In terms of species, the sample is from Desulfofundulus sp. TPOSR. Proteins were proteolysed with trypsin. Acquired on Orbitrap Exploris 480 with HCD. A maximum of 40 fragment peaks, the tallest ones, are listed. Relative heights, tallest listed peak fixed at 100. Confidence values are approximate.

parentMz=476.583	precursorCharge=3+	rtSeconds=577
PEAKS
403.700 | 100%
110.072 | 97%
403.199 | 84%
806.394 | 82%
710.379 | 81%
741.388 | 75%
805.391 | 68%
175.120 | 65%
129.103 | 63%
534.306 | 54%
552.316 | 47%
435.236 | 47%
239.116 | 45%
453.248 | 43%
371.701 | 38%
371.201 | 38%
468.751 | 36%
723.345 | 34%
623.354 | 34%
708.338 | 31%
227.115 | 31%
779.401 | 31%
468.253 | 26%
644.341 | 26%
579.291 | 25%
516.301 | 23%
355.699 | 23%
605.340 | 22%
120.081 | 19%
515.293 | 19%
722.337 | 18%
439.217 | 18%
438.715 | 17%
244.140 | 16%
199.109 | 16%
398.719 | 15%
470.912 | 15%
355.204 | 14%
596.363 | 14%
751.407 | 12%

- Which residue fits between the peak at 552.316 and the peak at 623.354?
  Subtraction gives 71.038, which matches the residue mass of alanine (A) (71.037).

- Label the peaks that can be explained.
  175.120 [y1] | 579.291 [y4] | 708.338 [y5] | 805.391 [y6] | 403.199 [y6++] | 438.715 [y7++] | 239.116 [b2] | 453.248 [b4] | 552.316 [b5] | 623.354 [b6] | 515.293 [y4-CH4SO] | 644.341 [y5-CH4SO] | 741.388 [y6-CH4SO] | 371.201 [y6-CH4SO++] | 435.236 [b4-H2O] | 534.306 [b5-H2O] | 605.340 [b6-H2O] | 470.912 [precursor-NH3+++] | 110.072 [immonium H] | 439.217 [y7++ iso1]

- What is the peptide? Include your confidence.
  HTLTVAPEEM(ox)KR
Confidence: near certain, 99%
Other possibilities: -